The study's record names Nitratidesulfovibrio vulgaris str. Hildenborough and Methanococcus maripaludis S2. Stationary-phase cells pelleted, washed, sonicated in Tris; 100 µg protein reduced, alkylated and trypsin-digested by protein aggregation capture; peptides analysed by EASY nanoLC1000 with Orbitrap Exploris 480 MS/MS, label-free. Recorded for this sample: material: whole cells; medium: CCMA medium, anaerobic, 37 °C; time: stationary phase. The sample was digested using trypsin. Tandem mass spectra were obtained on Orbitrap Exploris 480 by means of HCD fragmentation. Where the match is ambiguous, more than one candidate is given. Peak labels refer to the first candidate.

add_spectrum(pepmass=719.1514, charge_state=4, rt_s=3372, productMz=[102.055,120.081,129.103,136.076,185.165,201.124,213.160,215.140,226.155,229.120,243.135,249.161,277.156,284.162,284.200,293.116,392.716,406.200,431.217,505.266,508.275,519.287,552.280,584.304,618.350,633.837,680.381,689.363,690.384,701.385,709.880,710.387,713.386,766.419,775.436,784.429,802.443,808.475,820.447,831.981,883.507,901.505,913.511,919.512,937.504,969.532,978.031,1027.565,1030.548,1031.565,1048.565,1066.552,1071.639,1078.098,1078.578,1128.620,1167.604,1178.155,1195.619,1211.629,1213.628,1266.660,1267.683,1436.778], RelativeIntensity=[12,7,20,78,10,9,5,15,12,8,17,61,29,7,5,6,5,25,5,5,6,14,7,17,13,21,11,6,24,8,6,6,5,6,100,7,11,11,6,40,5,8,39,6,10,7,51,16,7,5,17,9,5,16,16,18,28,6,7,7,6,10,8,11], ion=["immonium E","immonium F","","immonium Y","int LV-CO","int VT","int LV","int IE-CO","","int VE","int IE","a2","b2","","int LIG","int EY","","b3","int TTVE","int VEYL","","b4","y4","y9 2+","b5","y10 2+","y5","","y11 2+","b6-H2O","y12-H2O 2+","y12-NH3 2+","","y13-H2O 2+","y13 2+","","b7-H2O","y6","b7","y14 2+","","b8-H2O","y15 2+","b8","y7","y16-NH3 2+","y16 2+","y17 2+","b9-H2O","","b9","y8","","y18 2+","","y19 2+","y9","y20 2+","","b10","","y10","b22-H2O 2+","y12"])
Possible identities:
* YIELVTTVEYLIGLVTEEKKETFR (confidence 0.99)
PTMs: none
Chemical formula: C133H213N29O41
Calculated monoisotopic mass: 2872.5474 Da
Explained intensity: 89%
Cleavages seen: 19 of 23
Source protein: Conserved hypothetical archaeal protein (MMP1586, Q6LWW8)
Location: 23-46
Species: Methanococcus maripaludis